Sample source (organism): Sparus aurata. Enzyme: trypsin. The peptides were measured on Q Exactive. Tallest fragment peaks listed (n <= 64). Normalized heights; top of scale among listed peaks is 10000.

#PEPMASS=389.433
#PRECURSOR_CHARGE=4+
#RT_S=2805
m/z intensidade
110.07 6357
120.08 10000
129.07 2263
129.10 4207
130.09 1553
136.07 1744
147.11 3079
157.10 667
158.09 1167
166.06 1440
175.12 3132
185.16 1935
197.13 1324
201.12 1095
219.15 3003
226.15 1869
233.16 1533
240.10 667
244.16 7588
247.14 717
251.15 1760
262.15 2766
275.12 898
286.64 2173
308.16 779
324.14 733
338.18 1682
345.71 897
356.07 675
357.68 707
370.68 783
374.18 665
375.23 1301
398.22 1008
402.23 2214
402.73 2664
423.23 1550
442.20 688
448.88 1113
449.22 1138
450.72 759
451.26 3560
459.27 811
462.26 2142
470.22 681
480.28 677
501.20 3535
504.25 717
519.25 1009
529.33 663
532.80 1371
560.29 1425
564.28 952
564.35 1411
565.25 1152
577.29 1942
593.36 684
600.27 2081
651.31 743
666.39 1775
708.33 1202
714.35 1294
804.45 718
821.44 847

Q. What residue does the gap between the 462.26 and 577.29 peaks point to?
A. Gap of 115.03 observed, consistent with residue mass 115.03 for aspartate (D).

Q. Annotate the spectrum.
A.
- 175.12: y_1
- 262.15: y_2
- 375.23: y_3
- 462.26: y_4
- 577.29: y_5
- 714.35: y_6
- 357.68: y_6²⁺
- 450.72: y_7²⁺
- 519.25: y_8²⁺
- 158.09: y_1-NH3
- 442.20: y_7-NH3²⁺
- 240.10: b_2-H2O
- 501.20: b_4-NH3
- 110.07: imm H

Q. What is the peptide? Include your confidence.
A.
#1 EQIM[+15.9949]HWHDSLSR	almost certain, 99%